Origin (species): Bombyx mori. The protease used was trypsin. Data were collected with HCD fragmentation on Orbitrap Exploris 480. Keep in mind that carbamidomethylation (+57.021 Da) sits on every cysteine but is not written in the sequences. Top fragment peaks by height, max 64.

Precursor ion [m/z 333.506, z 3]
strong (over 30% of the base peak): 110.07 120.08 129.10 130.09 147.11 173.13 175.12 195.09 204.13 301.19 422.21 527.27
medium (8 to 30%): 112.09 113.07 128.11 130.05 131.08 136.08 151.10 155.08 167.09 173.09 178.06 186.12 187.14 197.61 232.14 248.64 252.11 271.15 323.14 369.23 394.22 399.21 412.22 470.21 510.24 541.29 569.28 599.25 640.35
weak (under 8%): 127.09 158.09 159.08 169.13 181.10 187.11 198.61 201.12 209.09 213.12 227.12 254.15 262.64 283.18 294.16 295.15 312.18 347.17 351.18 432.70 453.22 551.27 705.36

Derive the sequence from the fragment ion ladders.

The precursor has m/z 333.506 and charge 3+, which gives a neutral mass of 997.496 Da.

Stepping through the y ions from the C-terminus, beginning from water plus a proton (19.018):
y1 147.11: +128.09 = K
y2 204.13: +57.02 = G
y3 301.19: +97.06 = P
y(n) 705.36: +404.17 = an unresolved gap
Step from the final y ion to the whole peptide (MH+): 293.14 = maybe H + R; order not shown

Reading the b ions from the N-terminus, with a proton (1.007) as the start:
b(n) 294.16: +293.15 = maybe H + R; order not shown
b(n) 351.18: +57.02 = G
b(n) 422.21: +71.03 = A
b(n) 569.28: +147.07 = F

Between the cleavages of b 569.28 and y 301.19, by the precursor mass: 129.04 = E

Result: <293.15>GAFEPGK, incomplete where a mass is shown.

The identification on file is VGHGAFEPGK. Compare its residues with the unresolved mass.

VGH weighs 293.149, for the gap of 293.15.
Peptide mass: 997.498 Da (calculated).

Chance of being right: 0.99
Ions assigned:
imm(H): 110.07
imm(F): 120.08
int(PG-CO): 127.09
a2: 129.10
y1-NH3: 130.09
y1: 147.11
y3(2+): 151.10
int(PG): 155.08
int(GH-CO): 167.09
y2-H2O: 186.12
y2-NH3: 187.11
int(GH): 195.09
y2: 204.13
int(GHG): 252.11
y3-H2O: 283.18
b3: 294.16
y3: 301.19
int(GHGA): 323.14
b4: 351.18
a5: 394.22
y4-H2O: 412.22
b5: 422.21
a6: 541.29
b6-H2O: 551.27
b6: 569.28
y7: 705.36